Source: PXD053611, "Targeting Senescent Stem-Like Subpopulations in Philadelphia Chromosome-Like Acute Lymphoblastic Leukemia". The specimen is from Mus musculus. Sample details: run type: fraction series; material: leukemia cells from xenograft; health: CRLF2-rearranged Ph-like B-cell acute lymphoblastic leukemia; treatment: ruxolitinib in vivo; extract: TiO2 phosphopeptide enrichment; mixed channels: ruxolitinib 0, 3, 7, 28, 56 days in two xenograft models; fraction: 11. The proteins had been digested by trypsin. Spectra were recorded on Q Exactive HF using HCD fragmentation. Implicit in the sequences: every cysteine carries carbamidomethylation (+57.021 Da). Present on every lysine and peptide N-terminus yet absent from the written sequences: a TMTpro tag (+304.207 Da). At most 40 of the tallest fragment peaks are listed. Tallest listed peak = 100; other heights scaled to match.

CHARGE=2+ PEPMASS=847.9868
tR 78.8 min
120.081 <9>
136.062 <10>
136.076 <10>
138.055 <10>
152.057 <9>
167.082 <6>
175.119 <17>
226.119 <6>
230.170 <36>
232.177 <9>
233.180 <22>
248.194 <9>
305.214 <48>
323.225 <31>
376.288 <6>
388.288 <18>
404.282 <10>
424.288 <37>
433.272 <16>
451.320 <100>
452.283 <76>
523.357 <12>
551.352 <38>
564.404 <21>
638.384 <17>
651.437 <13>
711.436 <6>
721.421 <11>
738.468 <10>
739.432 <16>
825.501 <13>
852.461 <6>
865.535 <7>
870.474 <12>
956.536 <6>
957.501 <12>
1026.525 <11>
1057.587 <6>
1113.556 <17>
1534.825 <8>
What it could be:
1. FVSTMSSSIK 99%
Precursor mass error: +1.2 ppm
Neutral mass: 1693.959 Da
Cleavage: one end was not made by the enzyme
Fragment ions: imm(F) at 120.081; tag ion at 305.214; a1 at 424.288; y1 at 451.320; b1 at 452.283; a2 at 523.357; b2 at 551.352; y2 at 564.404; b3 at 638.384; y3 at 651.437; a4 at 711.436; b4-H2O at 721.421; y4 at 738.468; b4 at 739.432; y5 at 825.501; b5-H2O at 852.461; b5 at 870.474; y6 at 956.536; b6 at 957.501; b7-H2O at 1026.525; y7 at 1057.587; b8-H2O at 1113.556